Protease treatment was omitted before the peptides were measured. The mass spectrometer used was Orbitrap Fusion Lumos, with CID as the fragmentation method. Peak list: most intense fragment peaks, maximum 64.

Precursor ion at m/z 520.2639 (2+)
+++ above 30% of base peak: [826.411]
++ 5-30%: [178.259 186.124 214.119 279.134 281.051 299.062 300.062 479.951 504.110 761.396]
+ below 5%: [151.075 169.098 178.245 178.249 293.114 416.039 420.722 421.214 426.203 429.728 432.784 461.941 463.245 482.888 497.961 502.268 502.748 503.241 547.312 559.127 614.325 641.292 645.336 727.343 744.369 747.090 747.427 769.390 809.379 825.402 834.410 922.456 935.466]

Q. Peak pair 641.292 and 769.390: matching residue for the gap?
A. Gap of 128.098 observed, consistent with residue mass 128.095 for lysine (K).

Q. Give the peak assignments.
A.
- y2, 279.134
- y3, 426.203
- y5, 641.292
- y6, 769.390
- y7, 826.411
- y8++, 463.245
- b2, 214.119
- b6, 614.325
- b7, 761.396
- b8++, 429.728
- y7-NH3, 809.379
- b7-NH3, 744.369
- b8-H2O++, 420.722
- b8-NH3++, 421.214
- a2, 186.124

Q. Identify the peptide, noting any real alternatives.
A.
1) NVGKTNFPY 99%

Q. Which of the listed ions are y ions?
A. y2, y3, y5, y6, y7 and y8.

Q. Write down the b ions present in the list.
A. b2, b6, b7 and b8.